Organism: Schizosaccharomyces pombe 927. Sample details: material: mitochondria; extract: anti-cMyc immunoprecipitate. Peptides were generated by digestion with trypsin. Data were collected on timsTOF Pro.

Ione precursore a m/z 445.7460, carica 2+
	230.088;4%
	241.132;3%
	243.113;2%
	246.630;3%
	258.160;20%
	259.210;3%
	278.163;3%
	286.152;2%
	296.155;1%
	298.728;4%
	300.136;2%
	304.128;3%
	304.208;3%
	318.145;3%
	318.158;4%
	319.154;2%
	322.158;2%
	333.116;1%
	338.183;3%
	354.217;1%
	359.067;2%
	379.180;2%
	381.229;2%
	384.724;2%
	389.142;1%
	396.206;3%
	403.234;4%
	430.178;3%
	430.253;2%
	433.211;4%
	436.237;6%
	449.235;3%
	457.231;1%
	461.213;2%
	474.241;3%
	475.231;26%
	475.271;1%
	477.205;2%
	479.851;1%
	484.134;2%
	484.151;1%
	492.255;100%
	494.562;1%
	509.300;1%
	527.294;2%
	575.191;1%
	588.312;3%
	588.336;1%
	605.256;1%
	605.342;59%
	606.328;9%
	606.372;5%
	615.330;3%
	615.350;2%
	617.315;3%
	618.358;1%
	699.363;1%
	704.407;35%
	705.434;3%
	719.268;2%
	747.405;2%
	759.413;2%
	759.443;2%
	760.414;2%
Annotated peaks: y2 338.183 | y4 492.255 | y4++ 246.630 | y5 605.342 | y6 704.407 | b2 286.152 | y4-H2O 474.241 | y4-NH3 475.231 | y5-NH3 588.312 | b3-H2O 381.229 | a2 258.160 | PGY internal 318.145
Leading candidate: WVIPGYR
Estimated probability: 0.90
Calculated mass: 889.4810 Da
Error: -4.0 ppm
Share of listed intensity explained: 67%
Cleavages seen: 4 of 6
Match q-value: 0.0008
Protein's organism: Schizosaccharomyces pombe
Observed mass: 889.477 Da